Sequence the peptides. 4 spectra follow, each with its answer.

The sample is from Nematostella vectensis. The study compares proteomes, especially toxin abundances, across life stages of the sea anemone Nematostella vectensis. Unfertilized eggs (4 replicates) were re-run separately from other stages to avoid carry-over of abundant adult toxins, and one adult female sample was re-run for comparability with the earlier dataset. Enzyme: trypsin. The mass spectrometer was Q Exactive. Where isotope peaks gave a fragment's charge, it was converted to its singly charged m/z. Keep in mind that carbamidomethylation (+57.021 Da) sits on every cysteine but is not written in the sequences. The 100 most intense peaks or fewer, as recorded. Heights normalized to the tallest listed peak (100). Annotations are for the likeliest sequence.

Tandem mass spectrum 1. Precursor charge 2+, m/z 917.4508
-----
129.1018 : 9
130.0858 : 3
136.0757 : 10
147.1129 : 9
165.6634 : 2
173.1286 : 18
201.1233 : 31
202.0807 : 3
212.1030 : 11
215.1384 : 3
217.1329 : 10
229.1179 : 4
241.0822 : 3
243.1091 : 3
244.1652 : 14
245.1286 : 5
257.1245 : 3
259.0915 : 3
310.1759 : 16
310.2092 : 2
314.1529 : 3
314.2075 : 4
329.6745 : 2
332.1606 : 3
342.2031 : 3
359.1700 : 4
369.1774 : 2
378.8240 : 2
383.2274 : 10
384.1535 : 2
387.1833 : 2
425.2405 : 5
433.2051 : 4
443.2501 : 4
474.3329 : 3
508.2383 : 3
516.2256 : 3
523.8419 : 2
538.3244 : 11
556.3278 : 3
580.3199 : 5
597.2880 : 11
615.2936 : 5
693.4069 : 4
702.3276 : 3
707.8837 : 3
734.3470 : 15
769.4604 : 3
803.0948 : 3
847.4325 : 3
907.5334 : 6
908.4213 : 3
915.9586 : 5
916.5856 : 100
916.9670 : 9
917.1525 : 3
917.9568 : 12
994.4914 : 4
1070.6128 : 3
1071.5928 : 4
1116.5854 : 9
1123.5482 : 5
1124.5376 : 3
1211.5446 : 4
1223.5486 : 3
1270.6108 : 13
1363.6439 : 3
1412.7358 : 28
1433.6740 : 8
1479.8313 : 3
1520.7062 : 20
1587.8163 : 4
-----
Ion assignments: 147.1129: y(1) +K, 310.1759: y(2) +Y, 597.2880: y(5) +ATD, 734.3470: y(6) +H, 847.4325: y(7) +L, 994.4914: y(8) +F, 1123.5482: y(9) +E, 1270.6108: y(10) +F, 1433.6740: y(11) +Y, 1520.7062: y(12) +S, 201.1233: b(2) +SL, 314.2075: b(3) +I, 129.1018: y(1)-H2O, 130.0858: y(1)-NH3, 508.2383: y(4)-H2O, 383.2274: b(4)-H2O, 173.1286: a(2), 136.0757: imm. Y
Shortlist:
1. SLISYFEFLHATDYK | highly likely
Explained intensity: 35%
From protein: Acetylserotonin O-methyltransferase (NEMVEDRAFT_v1g191334, A7SMH0)
Precursor neutral mass: 1832.887 Da
Order taken from the database: S1-L2, A11-D13

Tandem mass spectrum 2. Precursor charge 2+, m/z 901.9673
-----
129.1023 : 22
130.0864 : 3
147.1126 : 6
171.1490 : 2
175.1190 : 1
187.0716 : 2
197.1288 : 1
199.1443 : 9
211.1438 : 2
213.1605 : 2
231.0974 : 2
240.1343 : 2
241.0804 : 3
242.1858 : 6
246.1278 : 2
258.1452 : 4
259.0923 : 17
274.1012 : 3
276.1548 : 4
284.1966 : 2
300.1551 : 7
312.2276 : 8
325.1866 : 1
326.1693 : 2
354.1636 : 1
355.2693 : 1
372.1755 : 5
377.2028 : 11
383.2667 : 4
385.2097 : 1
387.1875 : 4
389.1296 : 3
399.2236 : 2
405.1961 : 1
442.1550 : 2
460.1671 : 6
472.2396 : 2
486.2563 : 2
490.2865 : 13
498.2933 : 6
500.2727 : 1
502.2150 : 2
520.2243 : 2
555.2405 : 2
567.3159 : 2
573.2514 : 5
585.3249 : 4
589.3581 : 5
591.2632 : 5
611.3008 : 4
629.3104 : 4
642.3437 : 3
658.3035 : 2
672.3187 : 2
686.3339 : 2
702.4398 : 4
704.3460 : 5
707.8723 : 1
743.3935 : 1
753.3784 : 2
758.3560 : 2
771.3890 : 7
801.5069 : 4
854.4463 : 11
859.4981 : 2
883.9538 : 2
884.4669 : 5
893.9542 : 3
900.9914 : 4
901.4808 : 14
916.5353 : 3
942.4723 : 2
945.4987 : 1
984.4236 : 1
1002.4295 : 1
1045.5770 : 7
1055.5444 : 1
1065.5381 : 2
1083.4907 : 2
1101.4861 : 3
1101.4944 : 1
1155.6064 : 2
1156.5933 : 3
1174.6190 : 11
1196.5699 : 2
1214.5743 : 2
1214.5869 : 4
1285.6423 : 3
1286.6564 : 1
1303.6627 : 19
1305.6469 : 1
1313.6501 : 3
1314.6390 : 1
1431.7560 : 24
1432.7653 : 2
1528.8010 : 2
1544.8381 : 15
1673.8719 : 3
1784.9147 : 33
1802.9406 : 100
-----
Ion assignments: 147.1126: y(1) +K, 276.1548: y(2) +E, 377.2028: y(3) +T, 490.2865: y(4) +L, 589.3581: y(5) +V, 702.4398: y(6) +L, 801.5069: y(7) +V, 916.5353: y(8) +D, 1045.5770: y(9) +E, 1174.6190: y(10) +E, 1303.6627: y(11) +E, 1431.7560: y(12) +K, 1544.8381: y(13) +I, 1673.8719: y(14) +E, 259.0923: b(2) +EE, 372.1755: b(3) +I, 500.2727: b(4) +K, 629.3104: b(5) +E, 758.3560: b(6) +E, 1002.4295: b(8) +ED, 1101.4944: b(9) +V, 1214.5743: b(10) +L, 1313.6501: b(11) +V, 129.1023: y(1)-H2O, 130.0864: y(1)-NH3, 258.1452: y(2)-H2O, 1285.6423: y(11)-H2O, 707.8723: y(12)-NH3^2+, 241.0804: b(2)-H2O, 354.1636: b(3)-H2O, 611.3008: b(5)-H2O, 984.4236: b(8)-H2O, 1083.4907: b(9)-H2O, 1196.5699: b(10)-H2O, 231.0974: a(2), 312.2276: int VLV, 387.1875: int KEE, 1286.6564: y(11)-H2O isotope, 1432.7653: y(12) isotope
Shortlist:
1. EEIKEEEDVLVLTEK | almost certain
Explained intensity: 42%
From protein: Protein disulfide-isomerase (NEMVEDRAFT_v1g118540, A7SHH5)
Precursor neutral mass: 1801.920 Da
Order taken from the database: none

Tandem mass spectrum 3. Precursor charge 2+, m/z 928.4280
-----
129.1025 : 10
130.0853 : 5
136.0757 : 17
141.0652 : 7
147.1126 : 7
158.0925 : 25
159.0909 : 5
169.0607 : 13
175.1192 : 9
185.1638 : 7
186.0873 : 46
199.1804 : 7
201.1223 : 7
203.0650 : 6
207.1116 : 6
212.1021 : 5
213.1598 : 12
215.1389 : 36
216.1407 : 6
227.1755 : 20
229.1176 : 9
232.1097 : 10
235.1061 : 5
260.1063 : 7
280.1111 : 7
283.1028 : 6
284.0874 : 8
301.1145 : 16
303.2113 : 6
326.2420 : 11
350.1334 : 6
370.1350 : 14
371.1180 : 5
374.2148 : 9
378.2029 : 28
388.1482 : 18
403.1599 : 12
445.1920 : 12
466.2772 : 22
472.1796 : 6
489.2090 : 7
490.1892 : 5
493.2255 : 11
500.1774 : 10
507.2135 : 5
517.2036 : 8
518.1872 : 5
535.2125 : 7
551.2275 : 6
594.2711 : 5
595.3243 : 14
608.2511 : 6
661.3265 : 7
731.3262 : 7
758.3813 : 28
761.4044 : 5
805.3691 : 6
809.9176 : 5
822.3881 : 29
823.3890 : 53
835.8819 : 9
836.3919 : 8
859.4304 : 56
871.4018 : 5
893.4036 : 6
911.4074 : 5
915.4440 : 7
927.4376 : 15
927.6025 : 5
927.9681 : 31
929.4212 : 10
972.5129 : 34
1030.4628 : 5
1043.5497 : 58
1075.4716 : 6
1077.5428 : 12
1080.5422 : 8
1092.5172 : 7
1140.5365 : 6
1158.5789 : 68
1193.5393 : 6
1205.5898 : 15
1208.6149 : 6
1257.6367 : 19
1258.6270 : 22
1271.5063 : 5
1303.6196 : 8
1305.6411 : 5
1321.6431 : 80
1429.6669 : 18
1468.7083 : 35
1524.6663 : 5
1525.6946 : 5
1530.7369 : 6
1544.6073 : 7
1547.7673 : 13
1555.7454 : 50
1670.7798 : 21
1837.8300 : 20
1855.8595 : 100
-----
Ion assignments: 147.1126: y(1) +K, 303.2113: y(2) +R, 466.2772: y(3) +Y, 595.3243: y(4) +E, 758.3813: y(5) +Y, 859.4304: y(6) +T, 972.5129: y(7) +L, 1043.5497: y(8) +A, 1158.5789: y(9) +D, 1321.6431: y(10) +Y, 661.3265: y(10)^2+, 1468.7083: y(11) +F, 1555.7454: y(12) +S, 1670.7798: y(13) +D, 835.8819: y(13)^2+, 871.4018: y(14)^2+ +A, 186.0873: b(2) +NA, 301.1145: b(3) +D, 388.1482: b(4) +S, 535.2125: b(5) +F, 129.1025: y(1)-H2O, 130.0853: y(1)-NH3, 1303.6196: y(10)-H2O, 169.0607: b(2)-NH3, 283.1028: b(3)-H2O, 284.0874: b(3)-NH3, 370.1350: b(4)-H2O, 371.1180: b(4)-NH3, 517.2036: b(5)-H2O, 518.1872: b(5)-NH3, 158.0925: a(2), 1855.8595: precursor, 203.0650: int DS, 207.1116: int SF-CO, 215.1389: int LT, 235.1061: int SF, 350.1334: int DSF, 378.2029: int LTY, 136.0757: imm. Y, 216.1407: int LT isotope
Shortlist:
1. NADSFYDALTYEYRK | almost certain
Explained intensity: 60%
From protein: Uncharacterized protein (NEMVEDRAFT_v1g175175, A7SWZ6)
Precursor neutral mass: 1854.841 Da
Order taken from the database: none

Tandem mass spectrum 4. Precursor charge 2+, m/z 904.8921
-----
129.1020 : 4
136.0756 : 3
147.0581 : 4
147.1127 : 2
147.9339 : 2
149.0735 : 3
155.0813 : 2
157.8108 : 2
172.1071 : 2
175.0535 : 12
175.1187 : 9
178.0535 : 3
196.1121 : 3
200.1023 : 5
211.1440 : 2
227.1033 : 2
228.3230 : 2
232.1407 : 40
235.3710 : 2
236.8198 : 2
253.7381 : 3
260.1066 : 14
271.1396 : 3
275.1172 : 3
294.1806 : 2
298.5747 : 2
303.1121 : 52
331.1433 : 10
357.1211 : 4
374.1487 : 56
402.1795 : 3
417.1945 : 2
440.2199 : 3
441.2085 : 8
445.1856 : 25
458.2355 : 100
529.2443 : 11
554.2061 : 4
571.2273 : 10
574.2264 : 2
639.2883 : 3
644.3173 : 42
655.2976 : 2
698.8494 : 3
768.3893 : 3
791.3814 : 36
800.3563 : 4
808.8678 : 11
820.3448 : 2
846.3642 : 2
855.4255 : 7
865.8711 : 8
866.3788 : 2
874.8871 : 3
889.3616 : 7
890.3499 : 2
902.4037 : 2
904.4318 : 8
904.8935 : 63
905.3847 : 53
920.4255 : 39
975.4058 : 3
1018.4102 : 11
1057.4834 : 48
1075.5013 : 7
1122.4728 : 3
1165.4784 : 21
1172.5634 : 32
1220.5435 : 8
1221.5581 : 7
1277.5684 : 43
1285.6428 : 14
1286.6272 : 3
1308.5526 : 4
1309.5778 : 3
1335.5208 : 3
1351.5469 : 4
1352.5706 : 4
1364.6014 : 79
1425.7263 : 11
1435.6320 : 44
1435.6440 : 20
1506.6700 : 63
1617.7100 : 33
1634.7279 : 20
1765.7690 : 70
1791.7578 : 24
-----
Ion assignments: 175.1187: y(1) +R, 232.1407: y(2) +G, 458.2355: y(4) +PE, 644.3173: y(5) +W, 791.3814: y(6) +F, 920.4255: y(7) +E, 1057.4834: y(8) +H, 529.2443: y(8)^2+, 1220.5435: y(9) +Y, 1277.5684: y(10) +G, 639.2883: y(10)^2+, 1364.6014: y(11) +S, 1435.6440: y(12) +A, 1506.6700: y(13) +A, 1634.7279: y(14) +Q, 175.0535: b(1) +[Carbamyl]-M, 303.1121: b(2) +Q, 374.1487: b(3) +A, 445.1856: b(4) +A, 889.3616: b(8), 1018.4102: b(9) +E, 1165.4784: b(10) +F, 1351.5469: b(11) +W, 441.2085: y(4)-NH3, 1617.7100: y(14)-NH3, 808.8678: y(14)-H2O^2+, 357.1211: b(3)-NH3, 571.2273: b(6)-H2O, 147.0581: a(1), 275.1172: a(2), 417.1945: a(4), 904.8935: precursor^2+, 172.1071: int QA-CO, 200.1023: int QA, 227.1033: int PE, 271.1396: int QAA, 136.0756: imm. Y
Shortlist:
1. [Carbamyl]-MQAASGYHEFWPEGR | highly likely
Explained intensity: 69%
From protein: Arginine kinase 1 (NEMVEDRAFT_v1g79604, A7RER2)
Precursor neutral mass: 1807.770 Da
Order taken from the database: P12-E13